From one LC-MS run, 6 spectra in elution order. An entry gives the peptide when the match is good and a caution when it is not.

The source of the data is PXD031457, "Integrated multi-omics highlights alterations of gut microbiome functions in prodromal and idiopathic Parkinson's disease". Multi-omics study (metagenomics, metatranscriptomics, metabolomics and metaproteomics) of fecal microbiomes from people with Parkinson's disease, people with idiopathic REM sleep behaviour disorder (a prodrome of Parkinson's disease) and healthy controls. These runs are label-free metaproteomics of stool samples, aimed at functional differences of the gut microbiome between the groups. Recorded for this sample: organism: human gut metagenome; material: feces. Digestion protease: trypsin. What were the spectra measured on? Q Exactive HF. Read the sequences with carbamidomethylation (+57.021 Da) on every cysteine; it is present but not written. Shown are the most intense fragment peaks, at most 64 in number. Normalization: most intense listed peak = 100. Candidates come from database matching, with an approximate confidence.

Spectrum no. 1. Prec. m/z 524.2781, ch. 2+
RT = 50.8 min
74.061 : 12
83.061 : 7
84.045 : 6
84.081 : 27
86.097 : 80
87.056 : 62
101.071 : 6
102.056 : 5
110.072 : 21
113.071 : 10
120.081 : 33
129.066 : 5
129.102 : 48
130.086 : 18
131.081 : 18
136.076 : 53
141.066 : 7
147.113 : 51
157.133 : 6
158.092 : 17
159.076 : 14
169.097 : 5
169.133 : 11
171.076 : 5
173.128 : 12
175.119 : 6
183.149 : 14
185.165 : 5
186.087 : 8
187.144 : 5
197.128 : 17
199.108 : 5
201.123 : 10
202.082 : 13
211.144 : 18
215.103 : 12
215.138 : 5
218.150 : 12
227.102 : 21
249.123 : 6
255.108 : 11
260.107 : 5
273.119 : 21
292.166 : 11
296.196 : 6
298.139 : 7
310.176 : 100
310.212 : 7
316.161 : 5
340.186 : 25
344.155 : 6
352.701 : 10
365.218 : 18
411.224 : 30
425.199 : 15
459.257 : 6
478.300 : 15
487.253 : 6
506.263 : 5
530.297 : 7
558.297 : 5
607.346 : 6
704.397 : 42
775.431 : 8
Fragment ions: y1 +K 147.113; y2 +A 218.150; y3 +F 365.218; y4 +L 478.300; y5 +E 607.346; y6 +P 704.397; y6^2 352.701; y7 +A 775.431; b2 +AS 159.076; b3 +N 273.119; b4 +A 344.155; y1-H2O 129.102; y1-NH3 130.086; y2-NH3 201.123; b2-H2O 141.066; b3-H2O 255.108; a2 131.081; a4 316.161; APE internal 298.139; PEL internal 340.186; APEL internal 411.224; PELF internal 487.253; immonium E-H2O 84.045; immonium K-NH3 84.081; immonium L/I 86.097; immonium N 87.056; immonium E 102.056; immonium F 120.081
Match: ASNAPELFAK, 99%
Error: +1.9 ppm
Order not fixed by the main ion series: A1-S2

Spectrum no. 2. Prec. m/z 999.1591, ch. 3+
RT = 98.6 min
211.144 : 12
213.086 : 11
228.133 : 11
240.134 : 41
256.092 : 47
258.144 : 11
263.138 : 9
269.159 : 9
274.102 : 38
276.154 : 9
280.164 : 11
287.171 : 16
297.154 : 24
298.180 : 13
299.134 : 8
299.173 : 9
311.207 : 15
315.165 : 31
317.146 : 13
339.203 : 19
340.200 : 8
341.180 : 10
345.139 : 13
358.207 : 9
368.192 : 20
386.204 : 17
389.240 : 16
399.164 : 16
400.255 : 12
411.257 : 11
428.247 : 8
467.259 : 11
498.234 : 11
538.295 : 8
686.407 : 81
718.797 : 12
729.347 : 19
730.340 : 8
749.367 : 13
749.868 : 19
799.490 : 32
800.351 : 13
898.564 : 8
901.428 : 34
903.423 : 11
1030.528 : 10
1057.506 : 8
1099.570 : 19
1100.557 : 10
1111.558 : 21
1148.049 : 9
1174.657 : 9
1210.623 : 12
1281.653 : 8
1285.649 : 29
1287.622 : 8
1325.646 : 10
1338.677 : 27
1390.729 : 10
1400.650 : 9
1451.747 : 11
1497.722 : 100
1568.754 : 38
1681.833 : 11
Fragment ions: y2 +EK 276.154; y3 +I 389.240; y6 +PTV 686.407; y7 +L 799.490; y7^2 400.255; y8 +V 898.564; y10 +EF 1174.657; y12 +TD 1390.729; y24^2 1325.646; b3 +GTD 274.102; b4 +A 345.139; y2-H2O 258.144; y20-NH3^2 1148.049; b3-H2O 256.092; a4 317.146; precursor^2 1497.722; APA internal 240.134; AVQ internal 299.173; PAAV internal 339.203; VQAS internal 386.204; VLPT internal 411.257; PAAVQ internal 467.259; PAAVQA internal 538.295
Match: GTDAPAAVQASYDNDKTDEFVLPTVIEK isolated at M+1, 90%
Order not fixed by the main ion series: G1-D3, P5-K16, T17-D18, E19-F20, P23-V25, E27-K28

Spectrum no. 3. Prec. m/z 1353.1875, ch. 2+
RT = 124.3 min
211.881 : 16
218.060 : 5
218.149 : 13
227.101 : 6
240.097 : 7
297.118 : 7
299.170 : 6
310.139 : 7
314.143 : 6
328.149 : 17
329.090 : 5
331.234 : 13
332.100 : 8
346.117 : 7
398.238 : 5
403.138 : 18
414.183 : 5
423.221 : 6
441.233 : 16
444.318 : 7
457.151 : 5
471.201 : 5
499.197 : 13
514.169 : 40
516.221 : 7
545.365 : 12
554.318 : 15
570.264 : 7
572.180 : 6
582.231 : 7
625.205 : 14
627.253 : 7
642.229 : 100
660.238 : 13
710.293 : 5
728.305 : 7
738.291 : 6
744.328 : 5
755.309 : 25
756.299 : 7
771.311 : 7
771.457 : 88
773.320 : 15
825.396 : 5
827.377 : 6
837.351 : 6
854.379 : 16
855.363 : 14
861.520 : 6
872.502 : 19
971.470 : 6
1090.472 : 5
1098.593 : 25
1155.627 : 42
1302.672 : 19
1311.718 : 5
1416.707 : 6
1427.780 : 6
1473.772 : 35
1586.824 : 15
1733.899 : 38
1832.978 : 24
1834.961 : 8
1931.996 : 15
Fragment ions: y2 +AK 218.149; y3 +I 331.234; y4 +L 444.318; y5 +T 545.365; y7 +PE 771.457; y8 +T 872.502; y10 +PE 1098.593; y11 +G 1155.627; y12 +F 1302.672; y14 +GN 1473.772; y15 +L 1586.824; y16 +F 1733.899; y17 +V 1832.978; b6 660.238; b7 +L 773.320; b9 +VV 971.470; b2-H2O 240.097; b3-H2O 297.118; b4-H2O 457.151; b5-NH3 572.180; b6-H2O 642.229; b7-H2O 755.309; b7-NH3 756.299; b8-H2O 854.379; b8-NH3 855.363; GC internal 218.060; PE internal 227.101; NAL internal 299.170; PET-H2O internal 310.139; PET internal 328.149; GCN internal 332.100; QGC internal 346.117; NALV internal 398.238; GCNA internal 403.138; PETL internal 441.233; PETLI internal 554.318
Match: EQGCNALVVFLGNFGPETPETLIAK isolated at M+1, 99%
Order not fixed by the main ion series: E1-A6, G12-N13, P16-E17, P19-E20, A24-K25

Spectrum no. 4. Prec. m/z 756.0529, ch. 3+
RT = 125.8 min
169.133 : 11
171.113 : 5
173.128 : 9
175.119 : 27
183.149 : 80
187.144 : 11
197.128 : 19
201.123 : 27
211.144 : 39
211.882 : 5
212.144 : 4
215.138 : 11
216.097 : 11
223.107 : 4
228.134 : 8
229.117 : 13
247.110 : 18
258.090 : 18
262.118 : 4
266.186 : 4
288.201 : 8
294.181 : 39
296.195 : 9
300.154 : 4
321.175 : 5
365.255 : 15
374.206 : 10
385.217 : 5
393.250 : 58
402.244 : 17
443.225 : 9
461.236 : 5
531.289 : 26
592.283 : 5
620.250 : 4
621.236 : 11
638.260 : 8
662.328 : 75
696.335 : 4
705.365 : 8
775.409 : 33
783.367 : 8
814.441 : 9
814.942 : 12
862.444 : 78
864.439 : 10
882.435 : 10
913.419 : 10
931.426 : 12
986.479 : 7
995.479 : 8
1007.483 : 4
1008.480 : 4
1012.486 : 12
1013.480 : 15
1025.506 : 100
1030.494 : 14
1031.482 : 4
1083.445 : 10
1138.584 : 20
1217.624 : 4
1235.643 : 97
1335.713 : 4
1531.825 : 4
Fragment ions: y1 +R 175.119; y2 +L 288.201; y3 +N 402.244; y4 +E 531.289; y5 +M 662.328; y6 +L 775.409; y7 +S 862.444; y8 +Y 1025.506; y9 +I 1138.584; y10 +P 1235.643; y14^2 814.441; b6 638.260; b9 +PPV 931.426; b10 +V 1030.494; y3-NH3 385.217; y8-H2O 1007.483; y8-NH3 1008.480; y10-H2O 1217.624; b3-H2O 258.090; b6-H2O 620.250; b6-NH3 621.236; b9-H2O 913.419; b10-H2O 1012.486; b10-NH3 1013.480; PV-CO internal 169.133; SL-CO internal 173.128; PI-CO internal 183.149; PV internal 197.128; SL internal 201.123; PI internal 211.144; NT internal 216.097; NL internal 228.134; FN internal 262.118; PPV internal 294.181; PVV internal 296.195; PIY internal 374.206; PPVV internal 393.250; PIYS internal 461.236; PIYSLM internal 705.365; y14^2 13C 814.942
Match: GSMFNTPPVVPIYSLMENLR isolated at M+1, 99%
Order not fixed by the main ion series: G1-T6, P7-V9

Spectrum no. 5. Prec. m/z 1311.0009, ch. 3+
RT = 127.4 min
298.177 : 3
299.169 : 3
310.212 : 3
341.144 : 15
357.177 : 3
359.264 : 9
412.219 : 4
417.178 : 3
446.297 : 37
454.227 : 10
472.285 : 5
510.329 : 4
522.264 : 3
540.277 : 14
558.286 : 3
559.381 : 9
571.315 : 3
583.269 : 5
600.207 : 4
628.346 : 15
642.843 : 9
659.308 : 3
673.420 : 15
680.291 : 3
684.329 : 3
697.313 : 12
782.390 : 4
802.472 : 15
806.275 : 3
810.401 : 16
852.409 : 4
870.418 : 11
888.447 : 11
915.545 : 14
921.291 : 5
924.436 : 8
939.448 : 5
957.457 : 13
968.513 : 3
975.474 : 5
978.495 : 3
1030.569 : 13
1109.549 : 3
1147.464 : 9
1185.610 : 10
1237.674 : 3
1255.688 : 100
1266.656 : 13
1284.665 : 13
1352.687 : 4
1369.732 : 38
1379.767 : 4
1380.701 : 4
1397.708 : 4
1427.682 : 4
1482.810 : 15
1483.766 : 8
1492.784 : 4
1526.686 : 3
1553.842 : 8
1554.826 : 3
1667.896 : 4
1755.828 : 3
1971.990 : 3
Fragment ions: y3 +VLK 359.264; y4 +S 446.297; y5 +I 559.381; y6 +N 673.420; y7 +E 802.472; y8 +I 915.545; y9 +D 1030.569; y11 +PQ 1255.688; y11^2 628.346; y12 +N 1369.732; y13 +L 1482.810; y14 +A 1553.842; y15 +N 1667.896; b7 558.286; b11 888.447; b12 +S 975.474; b14 +PL 1185.610; b15 +V 1284.665; y10-NH3^2 571.315; y11-H2O 1237.674; y12-NH3 1352.687; b5-H2O 412.219; b7-H2O 540.277; b9-H2O 684.329; b11-H2O 870.418; b12-H2O 957.457; b15-H2O 1266.656; b16-H2O 1379.767; SPL internal 298.177; NAL internal 299.169; PLV internal 310.212; PQD internal 341.144; QDI internal 357.177; PQDI internal 454.227; PQDIE internal 583.269; PQDIEN internal 697.313
Match: GTGTIGAGSSVSPLVLIDGM[Oxidation]EGDMNALNPQDIENISVLK isolated at M+2, 50% or GTGTIGAGSSVSPLVLIDGMEGDM[Oxidation]NALNPQDIENISVLK isolated at M+2, 40%
Localization is not certain.

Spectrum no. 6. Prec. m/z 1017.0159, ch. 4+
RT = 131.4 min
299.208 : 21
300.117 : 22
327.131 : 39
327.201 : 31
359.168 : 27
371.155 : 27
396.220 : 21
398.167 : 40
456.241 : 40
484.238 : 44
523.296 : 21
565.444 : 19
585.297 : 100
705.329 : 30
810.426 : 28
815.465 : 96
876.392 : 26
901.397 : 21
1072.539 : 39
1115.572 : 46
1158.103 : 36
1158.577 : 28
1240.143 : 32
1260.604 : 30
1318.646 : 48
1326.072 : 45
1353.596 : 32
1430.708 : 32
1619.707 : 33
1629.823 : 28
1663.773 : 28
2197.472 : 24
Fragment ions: y7 815.465; y9 +HY 1115.572; y12 +ISD 1430.708; y14 +QA 1629.823; y19^2 1072.539; b4 327.201; b9 810.426; b32-H2O^2 1663.773; a4 299.208; PDS internal 300.117; PFN internal 359.168; PDSA internal 371.155; PDSAL internal 484.238; PFNFQA internal 705.329
Match: GAVVPDSALPFNFQAAYGLSDQLAQAISDHYPVEVMLK isolated at M+3, 60%